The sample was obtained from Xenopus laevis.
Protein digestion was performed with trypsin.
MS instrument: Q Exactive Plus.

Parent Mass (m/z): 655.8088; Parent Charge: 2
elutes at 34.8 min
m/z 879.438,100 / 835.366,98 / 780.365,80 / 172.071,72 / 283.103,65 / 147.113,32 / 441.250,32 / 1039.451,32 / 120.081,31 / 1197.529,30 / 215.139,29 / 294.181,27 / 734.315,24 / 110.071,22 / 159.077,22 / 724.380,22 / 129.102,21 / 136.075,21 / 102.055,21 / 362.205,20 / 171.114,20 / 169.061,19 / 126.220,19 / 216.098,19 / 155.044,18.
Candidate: IGTGFTDDDLEK
Match confidence: 99%
Mods: none | Elemental formula: C56H87N13O23 | Monoisotopic mass: 1309.6038 Da | Share of listed intensity explained: 37% | Bond coverage: 6 of 11 | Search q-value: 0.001 | Measured neutral mass: 1309.603 Da | Order not shown by the fragments: G4-F5, D7-E11
Fragment assignments:
imm. E: 102.055
imm. F: 120.081
y1-H2O: 129.102
y1: 147.113
b2: 171.114
GTG internal: 216.098
y6: 734.315
y7: 835.366
y9: 1039.451
y11: 1197.529